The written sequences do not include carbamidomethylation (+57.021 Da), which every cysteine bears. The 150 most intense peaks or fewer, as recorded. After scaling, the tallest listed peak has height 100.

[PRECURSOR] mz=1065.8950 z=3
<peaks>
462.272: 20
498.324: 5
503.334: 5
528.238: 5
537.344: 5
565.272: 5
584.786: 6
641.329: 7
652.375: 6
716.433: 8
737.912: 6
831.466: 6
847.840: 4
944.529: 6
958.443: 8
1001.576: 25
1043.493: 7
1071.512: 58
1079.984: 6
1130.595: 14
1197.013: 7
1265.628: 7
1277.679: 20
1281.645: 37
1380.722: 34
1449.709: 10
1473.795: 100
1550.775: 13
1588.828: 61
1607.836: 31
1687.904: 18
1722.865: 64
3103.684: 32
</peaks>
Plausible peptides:
- DQSPGTRSEIPIVQVDPVFEGLDGGVGSLVK, probability 90%
Calculated mass: 3194.6459 Da | Intensity explained: 79% | Bond coverage: 14 of 30 | Observed mass: 3194.663 Da | Order not fixed by the main ion series: D1-E9, P17-V18, G24-K31
Explained peaks:
| m/z | ion |
|---|---|
| 1473.795 | y(15) |
| 1722.865 | b(16) |
| 1588.828 | y(16) |
| 1071.512 | b(10) |
| 1281.645 | b(12) |
| 1380.722 | b(13) |
| 1607.836 | b(15) |
| 1001.576 | y(11) |
| 1277.679 | y(13) |
| 1687.904 | y(17) |
| 1130.595 | y(12) |
| 958.443 | b(9) |
| 716.433 | y(8) |
| 641.329 | b(12)^2 |
| 831.466 | y(9) |
| 584.786 | b(11)^2 |
| 944.529 | y(10) |
| 537.344 | internal PIVQV |

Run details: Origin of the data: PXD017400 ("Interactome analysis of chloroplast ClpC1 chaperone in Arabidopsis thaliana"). Species: Arabidopsis thaliana. Experimental condition: material: rosette leaf, StrepTactin affinity eluate. The proteins were cleaved with trypsin. Mass spectrometer used: Q Exactive.